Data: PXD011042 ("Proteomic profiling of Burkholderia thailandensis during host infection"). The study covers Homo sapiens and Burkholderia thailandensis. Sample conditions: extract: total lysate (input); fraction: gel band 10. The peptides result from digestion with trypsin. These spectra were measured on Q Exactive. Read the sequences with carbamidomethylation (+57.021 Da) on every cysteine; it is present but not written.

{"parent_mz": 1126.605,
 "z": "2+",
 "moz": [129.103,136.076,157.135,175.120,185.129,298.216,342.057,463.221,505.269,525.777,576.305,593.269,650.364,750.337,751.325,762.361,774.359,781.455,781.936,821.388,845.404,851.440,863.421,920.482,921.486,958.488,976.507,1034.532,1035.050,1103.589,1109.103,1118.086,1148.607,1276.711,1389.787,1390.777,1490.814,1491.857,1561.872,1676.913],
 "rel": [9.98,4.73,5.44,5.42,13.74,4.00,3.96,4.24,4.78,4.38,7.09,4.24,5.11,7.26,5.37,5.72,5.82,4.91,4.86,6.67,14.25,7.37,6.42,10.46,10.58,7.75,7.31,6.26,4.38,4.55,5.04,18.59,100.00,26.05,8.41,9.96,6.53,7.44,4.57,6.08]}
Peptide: ALIDYDATLKPSLSNAGFVTR [0.99]
Modifications: none; Formula: C101H162N26O32; Theoretical neutral mass: 2251.1848 Da; Bond coverage: 12 of 20; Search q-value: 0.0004; Organism: Burkholderia thailandensis; Order not fixed by the main ion series: A1-L2, P11-L13, S14-N15, A16-T20
Peak identities:
* 136.076 = imm Y
* 157.135 = a2
* 175.120 = y1
* 185.129 = b2
* 298.216 = b3
* 505.269 = y4-NH3
* 576.305 = b5
* 650.364 = y6
* 762.361 = b7
* 845.404 = b8-H2O
* 851.440 = y8
* 863.421 = b8
* 920.482 = y17²⁺
* 958.488 = b9-H2O
* 976.507 = b9
* 1034.532 = y19²⁺
* 1118.086 = precursor-NH3²⁺
* 1148.607 = y11
* 1276.711 = y12
* 1389.787 = y13
* 1490.814 = y14
* 1561.872 = y15
* 1676.913 = y16